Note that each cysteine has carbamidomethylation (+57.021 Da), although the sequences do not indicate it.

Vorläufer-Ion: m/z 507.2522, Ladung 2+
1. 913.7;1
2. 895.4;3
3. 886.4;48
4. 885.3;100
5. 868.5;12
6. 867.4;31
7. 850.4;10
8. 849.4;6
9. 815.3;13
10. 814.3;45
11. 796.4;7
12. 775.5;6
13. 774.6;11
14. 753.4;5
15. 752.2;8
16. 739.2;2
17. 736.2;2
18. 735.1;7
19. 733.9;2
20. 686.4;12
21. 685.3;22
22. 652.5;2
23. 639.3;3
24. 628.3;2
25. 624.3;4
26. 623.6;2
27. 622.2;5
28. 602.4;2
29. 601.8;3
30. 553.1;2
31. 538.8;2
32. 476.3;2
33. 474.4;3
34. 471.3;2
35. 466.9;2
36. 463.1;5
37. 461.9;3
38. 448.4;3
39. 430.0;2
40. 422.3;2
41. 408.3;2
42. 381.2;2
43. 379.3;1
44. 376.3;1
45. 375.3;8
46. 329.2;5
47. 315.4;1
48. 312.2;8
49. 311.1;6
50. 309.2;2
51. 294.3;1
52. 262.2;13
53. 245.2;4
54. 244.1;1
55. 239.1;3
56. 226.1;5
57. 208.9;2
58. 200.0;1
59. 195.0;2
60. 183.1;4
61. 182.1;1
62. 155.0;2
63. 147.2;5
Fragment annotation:
147.2 → y1
262.2 → y2
375.3 → y3
685.3 → y5
814.3 → y6
885.3 → y7
329.2 → b3
639.3 → b5
752.2 → b6
867.4 → b7
245.2 → y2-NH3
796.4 → y6-H2O
183.1 → b2-NH3
311.1 → b3-H2O
312.2 → b3-NH3
474.4 → b4-H2O
622.2 → b5-NH3
849.4 → b7-H2O
850.4 → b7-NH3
376.3 → y3 13C
686.4 → y5 13C
753.4 → b6 13C
815.3 → y6 13C
868.5 → b7 13C
886.4 → y7 13C
Ranked matches:
1. KAEYM(ox)LDK, confident
Formula: C44H72N10O15S
Mass error: -0.1 ppm
Protein: Ribonuclease R (rnr, O32231)
Protein positions: 619-626
Protein's organism: Bacillus subtilis

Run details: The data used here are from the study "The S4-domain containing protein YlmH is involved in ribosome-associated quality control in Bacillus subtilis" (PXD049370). The sample was taken from Bacillus subtilis subsp. subtilis str. 168. Recorded for this sample: strain: 168; material: cells; medium: LB; extract: anti-FLAG affinity pull-down, in-gel tryptic digest. Protease used: trypsin. Instrument | Q Exactive Plus. Fragments were measured at unit resolution, so match them within 0.5 m/z.